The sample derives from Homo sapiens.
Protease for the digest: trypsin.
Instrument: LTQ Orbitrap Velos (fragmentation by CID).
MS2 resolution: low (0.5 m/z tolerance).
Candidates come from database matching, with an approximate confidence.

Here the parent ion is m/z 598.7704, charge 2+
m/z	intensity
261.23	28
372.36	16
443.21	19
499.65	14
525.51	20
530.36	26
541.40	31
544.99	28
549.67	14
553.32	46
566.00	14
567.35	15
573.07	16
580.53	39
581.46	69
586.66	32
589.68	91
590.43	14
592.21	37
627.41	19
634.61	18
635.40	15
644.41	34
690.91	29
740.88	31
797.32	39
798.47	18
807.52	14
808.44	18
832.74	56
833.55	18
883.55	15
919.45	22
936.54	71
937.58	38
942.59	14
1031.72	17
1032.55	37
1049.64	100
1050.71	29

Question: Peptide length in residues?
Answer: Residue count: 10.

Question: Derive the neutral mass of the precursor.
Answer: Taking the proton mass 1.00728 off the m/z and then multiplying by 2 gives 1195.526 Da.

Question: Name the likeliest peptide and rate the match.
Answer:
* ALEESNYELE: 0.99

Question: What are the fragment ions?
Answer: 261.23 is y2, 372.36 is y3-H2O, 443.21 is b4, 530.36 is b5, 553.32 is y4, 589.68 is precursor-H2O++, 627.41 is b6-NH3, 644.41 is b6, 807.52 is b7, 883.55 is y7, 919.45 is b8-NH3, 936.54 is b8, 937.58 is b8 isotope, 1032.55 is b9-NH3, 1049.64 is b9, 1050.71 is b9 isotope

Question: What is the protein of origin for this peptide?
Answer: Keratin, type I cytoskeletal 10 (KRT10, P13645), residues 166 to 175.

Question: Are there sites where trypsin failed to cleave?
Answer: There are none.